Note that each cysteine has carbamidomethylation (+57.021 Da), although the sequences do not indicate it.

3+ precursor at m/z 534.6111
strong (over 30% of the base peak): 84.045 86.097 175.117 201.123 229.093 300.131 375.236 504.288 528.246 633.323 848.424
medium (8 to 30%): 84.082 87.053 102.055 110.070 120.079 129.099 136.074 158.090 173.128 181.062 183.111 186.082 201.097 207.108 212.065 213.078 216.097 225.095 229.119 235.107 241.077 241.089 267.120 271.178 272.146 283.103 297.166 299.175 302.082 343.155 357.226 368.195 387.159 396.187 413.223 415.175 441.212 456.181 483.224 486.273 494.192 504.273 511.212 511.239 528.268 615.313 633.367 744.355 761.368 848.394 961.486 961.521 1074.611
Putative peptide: DLNNAILSQEESLR
Assignment confidence: 99%
Mods: none
Molecular formula: C66H112N20O26
Precursor mass error: +3.6 ppm
Explained intensity: 58%
Backbone bonds with an ion: 10 of 13
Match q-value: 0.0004
Order not shown by the fragments: D1-L2, N4-A5, S12-L13
Peaks accounted for: 175.117 is y1; 375.236 is y3; 504.273 is y4; 633.323 is y5; 761.368 is y6; 848.424 is y7; 961.486 is y8; 1074.611 is y9; 229.119 is b2; 343.155 is b3; 528.246 is b5; 158.090 is y1-NH3; 271.178 is y2-NH3; 357.226 is y3-H2O; 486.273 is y4-H2O; 615.313 is y5-H2O; 744.355 is y6-NH3; 511.212 is b5-NH3; 201.123 is a2; 201.097 is int(NN-CO); 216.097 is int(SQ); 229.093 is int(NN); 299.175 is int(NAI); 300.131 is int(NNA); 84.045 is Imm-E-H2O; 86.097 is Imm-L/I; 87.053 is Imm-N; 102.055 is Imm-E

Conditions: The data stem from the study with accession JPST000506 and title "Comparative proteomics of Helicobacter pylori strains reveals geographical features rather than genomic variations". Sample conditions: organism: Helicobacter pylori. Digestion of the proteins employed trypsin.